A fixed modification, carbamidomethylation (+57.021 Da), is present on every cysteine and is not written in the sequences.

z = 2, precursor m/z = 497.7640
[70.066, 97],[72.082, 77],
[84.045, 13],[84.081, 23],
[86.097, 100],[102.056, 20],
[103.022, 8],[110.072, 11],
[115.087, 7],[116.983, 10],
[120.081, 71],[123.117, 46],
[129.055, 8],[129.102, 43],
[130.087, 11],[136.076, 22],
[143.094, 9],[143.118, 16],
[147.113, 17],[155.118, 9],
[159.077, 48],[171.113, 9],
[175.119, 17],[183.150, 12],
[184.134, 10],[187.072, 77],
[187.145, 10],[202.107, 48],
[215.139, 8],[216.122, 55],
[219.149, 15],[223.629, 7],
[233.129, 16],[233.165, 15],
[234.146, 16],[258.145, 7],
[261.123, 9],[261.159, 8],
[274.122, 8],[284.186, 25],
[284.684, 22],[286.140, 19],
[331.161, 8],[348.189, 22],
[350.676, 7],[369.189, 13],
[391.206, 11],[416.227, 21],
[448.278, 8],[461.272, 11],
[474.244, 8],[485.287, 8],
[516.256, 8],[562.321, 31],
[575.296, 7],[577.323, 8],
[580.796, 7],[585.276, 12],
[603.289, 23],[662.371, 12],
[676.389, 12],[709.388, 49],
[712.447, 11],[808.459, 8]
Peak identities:
y1: 147.113
y2: 234.146
y3: 348.189
y4: 461.272
y5: 562.321
y6: 709.388
y7: 808.459
b2: 187.072
b3: 286.140
y1-H2O: 129.102
y1-NH3: 130.087
y3-NH3: 331.161
a2: 159.077
a3: 258.145
AV-CO internal: 143.118
AV internal: 171.113
TL-CO internal: 187.145
TL internal: 215.139
immonium V: 72.082
immonium K-NH3: 84.081
immonium L/I: 86.097
immonium F: 120.081
Top candidate: DAVFTLNSK
Posterior probability: 0.99
Modifications: none
Calculated monoisotopic mass: 993.5131 Da
Intensity explained: 49%
Bonds covered: 7 of 8
Protein match: Ubiquitin carboxyl-terminal hydrolase (Esi_0002_0014, D7FPW5)
Protein's organism: Ectocarpus siliculosus
Order not fixed by the main ion series: D1-A2

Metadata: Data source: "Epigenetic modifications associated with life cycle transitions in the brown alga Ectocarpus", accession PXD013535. Organism: Ectocarpus siliculosus. Conditions of this sample: strain: Ec32; material: histones from isolated nuclei; extract: acid-extracted histones, SDS-PAGE gel band, protease digest. Digestion enzyme: trypsin. Instrument: Q Exactive HF-X, HCD.